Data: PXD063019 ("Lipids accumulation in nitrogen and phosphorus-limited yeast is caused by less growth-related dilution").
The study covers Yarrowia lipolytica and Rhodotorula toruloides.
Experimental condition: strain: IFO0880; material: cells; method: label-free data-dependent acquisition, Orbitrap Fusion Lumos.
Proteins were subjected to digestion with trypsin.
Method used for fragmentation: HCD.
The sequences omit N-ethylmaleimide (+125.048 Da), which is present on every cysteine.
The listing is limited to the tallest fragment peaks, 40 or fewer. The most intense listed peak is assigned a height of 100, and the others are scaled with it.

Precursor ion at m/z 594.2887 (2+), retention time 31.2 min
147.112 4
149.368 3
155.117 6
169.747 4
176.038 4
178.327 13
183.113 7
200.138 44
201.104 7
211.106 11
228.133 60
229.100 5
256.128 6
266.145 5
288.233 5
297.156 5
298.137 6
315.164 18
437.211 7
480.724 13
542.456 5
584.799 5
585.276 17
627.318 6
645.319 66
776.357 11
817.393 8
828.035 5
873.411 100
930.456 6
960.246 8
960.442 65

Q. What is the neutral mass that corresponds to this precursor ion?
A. First m/z − 1.00728, then × 2: 1186.563 Da.

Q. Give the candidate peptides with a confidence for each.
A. NLSPMPASNEK (99%)

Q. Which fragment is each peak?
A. 147.112: y1+, 200.138: a2+, 201.104: internal PM-CO, 211.106: b2-NH3+, 228.133: b2+, 229.100: internal PM, 256.128: internal PAS, 297.156: b3-H2O+, 298.137: b3-NH3+, 315.164: b3+, 437.211: y8++, 480.724: y9++, 585.276: p-H2O++, 645.319: y6+, 776.357: y7+, 873.411: y8+, 960.442: y9+

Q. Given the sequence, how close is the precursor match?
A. From the calculated m/z, 594.2899, an error of -2.0 ppm follows.

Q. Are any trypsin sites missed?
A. Zero missed sites.